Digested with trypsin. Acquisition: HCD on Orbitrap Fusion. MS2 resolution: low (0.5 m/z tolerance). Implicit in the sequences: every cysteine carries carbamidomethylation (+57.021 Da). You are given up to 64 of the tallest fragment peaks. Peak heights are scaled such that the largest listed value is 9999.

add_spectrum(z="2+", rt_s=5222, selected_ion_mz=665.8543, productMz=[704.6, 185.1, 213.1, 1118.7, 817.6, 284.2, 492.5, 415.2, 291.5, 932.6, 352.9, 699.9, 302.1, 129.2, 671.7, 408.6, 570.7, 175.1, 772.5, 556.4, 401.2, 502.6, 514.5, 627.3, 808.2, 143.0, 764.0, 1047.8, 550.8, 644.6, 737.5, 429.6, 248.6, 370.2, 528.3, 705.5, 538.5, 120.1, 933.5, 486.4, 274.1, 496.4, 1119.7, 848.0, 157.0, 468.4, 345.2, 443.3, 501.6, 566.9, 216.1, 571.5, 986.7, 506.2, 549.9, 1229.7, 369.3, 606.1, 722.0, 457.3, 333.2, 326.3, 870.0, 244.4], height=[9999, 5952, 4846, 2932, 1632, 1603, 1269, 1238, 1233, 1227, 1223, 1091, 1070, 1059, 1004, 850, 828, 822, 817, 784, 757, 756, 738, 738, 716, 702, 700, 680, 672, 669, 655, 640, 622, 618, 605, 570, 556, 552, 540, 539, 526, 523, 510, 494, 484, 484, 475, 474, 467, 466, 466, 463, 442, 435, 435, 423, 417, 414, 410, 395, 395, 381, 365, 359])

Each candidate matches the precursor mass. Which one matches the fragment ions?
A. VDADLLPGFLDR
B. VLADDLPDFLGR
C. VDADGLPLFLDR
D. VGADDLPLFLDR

B, i.e. VLADDLPDFLGR.

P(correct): 0.99
Explained peaks: {"y6": 704.6, "a2": 185.1, "b2": 213.1, "y10": 1118.7, "y7": 817.6, "b3": 284.2, "y4": 492.5, "y8": 932.6, "y6²⁺": 352.9, "y1": 175.1, "b5": 514.5, "b6": 627.3, "y6 isotope": 705.5, "F immonium": 120.1, "y8 isotope": 933.5, "a5": 486.4, "b5-H2O": 496.4, "y10 isotope": 1119.7, "y3": 345.2, "b9": 986.7}